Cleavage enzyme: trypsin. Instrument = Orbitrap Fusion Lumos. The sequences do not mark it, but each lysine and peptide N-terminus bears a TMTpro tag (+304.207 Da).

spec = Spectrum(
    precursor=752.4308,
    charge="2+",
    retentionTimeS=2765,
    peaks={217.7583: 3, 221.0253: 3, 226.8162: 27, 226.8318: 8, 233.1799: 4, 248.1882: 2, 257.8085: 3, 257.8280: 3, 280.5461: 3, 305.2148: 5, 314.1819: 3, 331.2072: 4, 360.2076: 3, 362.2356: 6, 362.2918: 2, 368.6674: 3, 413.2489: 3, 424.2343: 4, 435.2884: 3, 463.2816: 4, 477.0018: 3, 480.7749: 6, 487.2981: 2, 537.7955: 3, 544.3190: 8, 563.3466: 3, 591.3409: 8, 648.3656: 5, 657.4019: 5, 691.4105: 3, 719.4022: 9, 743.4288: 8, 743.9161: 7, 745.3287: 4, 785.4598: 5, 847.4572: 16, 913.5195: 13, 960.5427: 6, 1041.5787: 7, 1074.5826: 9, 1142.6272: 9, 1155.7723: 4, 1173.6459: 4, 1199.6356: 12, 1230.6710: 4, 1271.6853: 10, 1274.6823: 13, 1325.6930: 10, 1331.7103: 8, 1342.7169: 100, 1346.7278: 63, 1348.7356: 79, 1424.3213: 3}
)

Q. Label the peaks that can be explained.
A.
ion	m/z
whole tag	305.2148
y3-NH3	314.1819
y3	331.2072
b1	362.2356
y4-NH3	413.2489
a2	435.2884
b2	463.2816
y5	487.2981
y6	544.3190
a3	563.3466
b3	591.3409
b4	648.3656
y7	657.4019
b5	719.4022
precursor-H2O^2+	743.4288
precursor-NH3^2+	743.9161
y8	785.4598
b6	847.4572
y10	913.5195
b7	960.5427
y11	1041.5787
b9	1074.5826
y12	1142.6272
b10	1173.6459
b11	1230.6710

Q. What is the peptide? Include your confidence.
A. GTQGAQLGGVGVR
Probability correct: 0.99

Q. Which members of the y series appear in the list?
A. y3, y5, y6, y7, y8, y10, y11 and y12.

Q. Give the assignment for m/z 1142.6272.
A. mz=1142.6272; ion=y12; description=the last 12 residues (TQGAQLGGVGVR), charge 1+